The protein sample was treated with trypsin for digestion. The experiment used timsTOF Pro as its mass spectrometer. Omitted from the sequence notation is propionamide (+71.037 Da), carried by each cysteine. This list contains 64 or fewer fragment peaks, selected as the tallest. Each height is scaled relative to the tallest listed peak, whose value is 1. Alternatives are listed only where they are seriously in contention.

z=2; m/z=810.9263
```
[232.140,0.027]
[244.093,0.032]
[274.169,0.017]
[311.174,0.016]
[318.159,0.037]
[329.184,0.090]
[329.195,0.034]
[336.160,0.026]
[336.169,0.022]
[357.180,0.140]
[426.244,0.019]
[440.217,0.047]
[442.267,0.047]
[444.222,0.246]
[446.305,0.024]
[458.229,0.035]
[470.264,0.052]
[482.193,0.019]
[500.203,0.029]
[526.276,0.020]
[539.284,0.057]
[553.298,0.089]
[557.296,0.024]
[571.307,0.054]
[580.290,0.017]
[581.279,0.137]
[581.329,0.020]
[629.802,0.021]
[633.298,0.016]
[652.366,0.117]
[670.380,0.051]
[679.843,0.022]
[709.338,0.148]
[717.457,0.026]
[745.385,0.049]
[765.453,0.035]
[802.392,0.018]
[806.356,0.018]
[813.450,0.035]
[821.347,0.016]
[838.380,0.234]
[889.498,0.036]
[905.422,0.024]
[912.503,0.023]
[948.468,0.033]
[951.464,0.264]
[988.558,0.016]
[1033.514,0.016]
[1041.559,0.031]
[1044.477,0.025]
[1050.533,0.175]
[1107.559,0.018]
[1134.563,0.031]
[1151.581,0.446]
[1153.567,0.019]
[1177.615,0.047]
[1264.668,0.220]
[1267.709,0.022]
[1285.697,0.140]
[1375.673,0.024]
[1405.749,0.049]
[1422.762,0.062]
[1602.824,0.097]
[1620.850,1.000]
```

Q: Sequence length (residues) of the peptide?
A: Its length is 15 residues.

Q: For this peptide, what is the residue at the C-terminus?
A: R = arginine.

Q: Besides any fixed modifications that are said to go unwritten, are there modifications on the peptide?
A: No reportable modification.

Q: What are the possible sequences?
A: AGDIITVLEQHPDGR
P(correct): 0.99

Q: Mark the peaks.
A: y2 = 232.140, b3 = 244.093, a4 = 329.184, b4 = 357.180, a5 = 442.267, y4 = 444.222, b5 = 470.264, b6-H2O = 553.298, b6 = 571.307, y5 = 581.279, b7-H2O = 652.366, b7 = 670.380, y6 = 709.338, b8-H2O = 765.453, y7-NH3 = 821.347, y7 = 838.380, b9 = 912.503, y8 = 951.464, y9-NH3 = 1033.514, y9 = 1050.533, y10-NH3 = 1134.563, y10 = 1151.581, b11 = 1177.615, y11 = 1264.668

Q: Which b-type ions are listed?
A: b3, b4, b5, b6, b7, b9 and b11.

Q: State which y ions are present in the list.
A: y2, y4, y5, y6, y7, y8, y9, y10 and y11.

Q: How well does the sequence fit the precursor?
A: Referenced to the computed m/z of 810.9206, the error is +7.0 ppm.